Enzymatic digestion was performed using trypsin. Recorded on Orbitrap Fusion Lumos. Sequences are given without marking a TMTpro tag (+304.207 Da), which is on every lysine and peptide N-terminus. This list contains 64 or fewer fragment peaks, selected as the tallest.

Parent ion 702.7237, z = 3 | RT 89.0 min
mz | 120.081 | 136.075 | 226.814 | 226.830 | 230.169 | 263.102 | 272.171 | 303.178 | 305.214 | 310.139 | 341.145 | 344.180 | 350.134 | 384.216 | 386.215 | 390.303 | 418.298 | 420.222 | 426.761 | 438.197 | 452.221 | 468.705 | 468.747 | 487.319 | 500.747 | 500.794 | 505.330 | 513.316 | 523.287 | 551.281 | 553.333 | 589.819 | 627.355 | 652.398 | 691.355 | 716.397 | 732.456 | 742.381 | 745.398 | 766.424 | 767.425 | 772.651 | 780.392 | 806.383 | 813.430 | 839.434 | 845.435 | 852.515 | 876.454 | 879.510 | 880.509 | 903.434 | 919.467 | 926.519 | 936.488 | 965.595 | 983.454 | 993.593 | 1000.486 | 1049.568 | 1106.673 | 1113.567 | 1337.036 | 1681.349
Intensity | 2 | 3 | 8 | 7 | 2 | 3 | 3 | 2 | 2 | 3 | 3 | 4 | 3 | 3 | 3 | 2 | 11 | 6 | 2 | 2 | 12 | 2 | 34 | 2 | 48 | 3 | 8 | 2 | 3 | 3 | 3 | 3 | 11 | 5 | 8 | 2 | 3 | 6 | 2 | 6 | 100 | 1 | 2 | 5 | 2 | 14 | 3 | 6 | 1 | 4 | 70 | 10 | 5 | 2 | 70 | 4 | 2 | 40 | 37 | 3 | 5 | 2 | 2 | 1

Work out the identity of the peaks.
* 303.178 = y3 +GAR
* 691.355 = y6 +QIM[+15.9949]
* 806.383 = y7 +D
* 903.434 = y8 +P
* 452.221 = y8^2
* 1000.486 = y9 +P
* 500.747 = y9^2
* 1113.567 = y10 +I
* 418.298 = b1 +L
* 505.330 = b2 +S
* 652.398 = b3 +F
* 767.425 = b4 +D
* 880.509 = b5 +I
* 993.593 = b6 +L
* 1106.673 = b7 +I
* 386.215 = y4-CH4SO
* 627.355 = y6-CH4SO
* 742.381 = y7-CH4SO
* 839.434 = y8-CH4SO
* 420.222 = y8-CH4SO^2
* 936.488 = y9-CH4SO
* 983.454 = y9-NH3
* 468.747 = y9-CH4SO^2
* 1049.568 = y10-CH4SO
* 487.319 = b2-H2O
* 390.303 = a1
* 852.515 = a5
* 965.595 = a6
* 263.102 = internal FD
* 310.139 = internal PPD
* 341.145 = internal PDQ
* 350.134 = internal SFD
* 438.197 = internal PPDQ
* 551.281 = internal PPDQI
* 120.081 = imm F
* 305.214 = cleaved tag

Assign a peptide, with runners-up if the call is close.
LSFDILIPPDQIM[+15.9949]GAR [very high, 99%]